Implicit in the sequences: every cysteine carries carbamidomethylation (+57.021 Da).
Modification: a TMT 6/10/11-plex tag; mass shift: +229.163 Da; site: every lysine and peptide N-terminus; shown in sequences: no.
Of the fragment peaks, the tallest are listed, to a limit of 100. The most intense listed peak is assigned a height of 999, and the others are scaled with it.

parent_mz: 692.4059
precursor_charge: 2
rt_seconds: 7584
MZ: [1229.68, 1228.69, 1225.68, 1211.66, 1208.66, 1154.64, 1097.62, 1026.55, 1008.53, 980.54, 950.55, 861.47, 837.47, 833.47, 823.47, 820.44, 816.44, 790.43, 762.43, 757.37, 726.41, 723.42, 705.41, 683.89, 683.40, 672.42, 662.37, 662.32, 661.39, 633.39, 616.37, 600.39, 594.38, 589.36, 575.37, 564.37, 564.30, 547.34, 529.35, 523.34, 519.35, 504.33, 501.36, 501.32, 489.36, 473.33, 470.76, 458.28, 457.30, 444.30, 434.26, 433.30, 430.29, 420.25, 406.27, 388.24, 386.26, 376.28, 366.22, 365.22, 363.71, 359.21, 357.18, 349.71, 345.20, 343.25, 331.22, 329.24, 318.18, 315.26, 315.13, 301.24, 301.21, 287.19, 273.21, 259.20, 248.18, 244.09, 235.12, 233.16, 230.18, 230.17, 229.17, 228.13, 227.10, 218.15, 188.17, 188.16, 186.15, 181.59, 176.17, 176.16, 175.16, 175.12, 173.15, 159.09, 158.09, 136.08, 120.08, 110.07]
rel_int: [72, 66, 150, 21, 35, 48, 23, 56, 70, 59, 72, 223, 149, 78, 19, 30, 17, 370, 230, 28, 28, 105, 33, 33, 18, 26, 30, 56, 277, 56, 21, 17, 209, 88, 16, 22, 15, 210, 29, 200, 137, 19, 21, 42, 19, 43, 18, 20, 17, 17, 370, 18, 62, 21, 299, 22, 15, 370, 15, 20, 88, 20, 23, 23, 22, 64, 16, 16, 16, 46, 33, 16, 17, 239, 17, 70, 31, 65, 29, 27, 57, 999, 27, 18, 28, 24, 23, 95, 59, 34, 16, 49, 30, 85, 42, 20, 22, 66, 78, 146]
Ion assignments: y1 (376.28), y2 (523.34), y3 (594.38), y4 (723.42), y5 (837.47), y6 (950.55), y7 (1097.62), b1 (287.19), b2 (434.26), b3 (547.34), b4 (661.39), b5 (790.43), b6 (861.47), b7 (1008.53), y4-H2O (705.41), y5-NH3 (820.44), a1 (259.20), a2 (406.27), a3 (519.35), a4 (633.39), a5 (762.43), a6 (833.47), a7 (980.54), precursor-H2O++ (683.40), precursor-NH3++ (683.89), int LN (228.13), int NE (244.09), int NEA (315.13), int LNE (357.18), imm F (120.08), whole tag (230.17)
Candidate: GFLNEAFK
Est. probability: 0.99
Mods: only the fixed ones
Chemical formula: C60[13C]8H104N12[15N]2O16
Calculated mass: 1382.7964 Da
Error: +0.6 ppm
Intensity explained: 67%
Cleavages seen: 7 of 7
Precursor neutral mass: 1382.797 Da

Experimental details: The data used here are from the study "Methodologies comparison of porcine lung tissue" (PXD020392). Source species: Sus scrofa domesticus. The peptides come from proteins digested with trypsin. The mass spectrometer used was Orbitrap Fusion Lumos, with HCD as the fragmentation method.